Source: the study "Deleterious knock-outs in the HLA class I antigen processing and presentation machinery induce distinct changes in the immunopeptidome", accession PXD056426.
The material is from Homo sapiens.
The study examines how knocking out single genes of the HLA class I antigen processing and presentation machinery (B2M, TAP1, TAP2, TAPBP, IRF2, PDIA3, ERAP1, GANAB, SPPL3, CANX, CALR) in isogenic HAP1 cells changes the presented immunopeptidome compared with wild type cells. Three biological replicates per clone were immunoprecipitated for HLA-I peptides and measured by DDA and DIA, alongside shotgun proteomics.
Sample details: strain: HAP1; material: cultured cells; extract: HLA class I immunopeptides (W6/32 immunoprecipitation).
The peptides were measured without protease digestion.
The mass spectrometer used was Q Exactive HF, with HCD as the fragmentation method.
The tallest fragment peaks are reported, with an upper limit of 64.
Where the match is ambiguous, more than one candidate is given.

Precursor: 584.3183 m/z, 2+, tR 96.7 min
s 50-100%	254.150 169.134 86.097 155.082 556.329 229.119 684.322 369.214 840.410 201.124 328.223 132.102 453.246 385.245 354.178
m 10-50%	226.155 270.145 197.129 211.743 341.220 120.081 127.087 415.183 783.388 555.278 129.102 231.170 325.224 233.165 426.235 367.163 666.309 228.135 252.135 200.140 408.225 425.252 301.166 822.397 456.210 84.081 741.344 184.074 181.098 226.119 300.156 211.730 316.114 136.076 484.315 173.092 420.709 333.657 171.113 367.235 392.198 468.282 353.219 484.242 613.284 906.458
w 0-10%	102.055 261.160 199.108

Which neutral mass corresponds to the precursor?
1166.622 Da [(m/z − 1.00728) × 2].

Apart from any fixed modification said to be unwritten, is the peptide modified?
The answer is no.

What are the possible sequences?
VEADPTAVGPVL
Posterior probability: 0.99

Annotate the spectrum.
VGP internal = 254.150; imm. L/I = 86.097; b(2) = 229.119; b(7) = 684.322; PTAV internal = 369.214; b(9) = 840.410; a(2) = 201.124; y(3) = 328.223; y(1) = 132.102; y(4) = 385.245; PTA internal = 270.145; b(4) = 415.183; b(8) = 783.388; y(2) = 231.170; PTAVG internal = 426.235; b(7)-H2O = 666.309; AVG internal = 228.135; PTA-H2O internal = 252.135; b(9)-H2O = 822.397; b(3) = 300.156; EAD internal = 316.114; y(5) = 484.315; y(4)-H2O = 367.235; VGPV internal = 353.219; b(6) = 613.284; imm. E = 102.055

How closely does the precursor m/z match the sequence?
Since the calculated m/z is 584.3164, the error works out to +3.2 ppm.